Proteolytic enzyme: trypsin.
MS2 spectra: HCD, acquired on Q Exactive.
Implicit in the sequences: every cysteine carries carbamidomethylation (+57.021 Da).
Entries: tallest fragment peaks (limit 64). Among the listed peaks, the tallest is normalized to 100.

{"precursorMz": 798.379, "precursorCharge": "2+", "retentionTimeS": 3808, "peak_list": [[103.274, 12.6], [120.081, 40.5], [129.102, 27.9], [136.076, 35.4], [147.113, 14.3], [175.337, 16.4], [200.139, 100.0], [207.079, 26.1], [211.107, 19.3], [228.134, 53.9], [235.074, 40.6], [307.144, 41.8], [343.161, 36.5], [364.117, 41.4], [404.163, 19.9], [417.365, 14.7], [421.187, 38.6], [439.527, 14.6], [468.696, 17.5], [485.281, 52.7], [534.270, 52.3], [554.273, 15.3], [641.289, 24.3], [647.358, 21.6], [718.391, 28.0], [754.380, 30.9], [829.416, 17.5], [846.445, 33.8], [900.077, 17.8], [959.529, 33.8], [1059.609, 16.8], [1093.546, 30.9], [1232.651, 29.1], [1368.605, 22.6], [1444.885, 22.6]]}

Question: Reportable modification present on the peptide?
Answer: Yes, specifically oxidation on M1.

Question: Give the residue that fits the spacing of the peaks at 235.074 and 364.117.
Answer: Gap 129.043: glutamate (E), residue mass 129.043.

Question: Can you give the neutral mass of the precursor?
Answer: Multiplying (m/z − 1.00728) by 2 gives a neutral mass of 1594.743 Da.

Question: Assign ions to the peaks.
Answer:
mz,ion
147.113,y1+ +K
307.144,y2+ +C
421.187,y3+ +N
534.270,y4+ +L
647.358,y5+ +L
718.391,y6+ +A
846.445,y7+ +Q
959.529,y8+ +L
1232.651,y10+ +CL
235.074,b2+ +M[Oxidation]S
364.117,b3+ +E
129.102,y1-H2O+
404.163,y3-NH3+
829.416,y7-NH3+
207.079,a2+
200.139,LN-CO internal
228.134,LN internal

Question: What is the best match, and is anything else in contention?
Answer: M[Oxidation]SECLLQALLNCK
Chance of being right: 0.90

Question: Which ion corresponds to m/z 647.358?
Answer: The peak at m/z 647.358 belongs to y5+, i.e. the last 5 residues (LLNCK), charge 1+.

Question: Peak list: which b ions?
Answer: b2 and b3.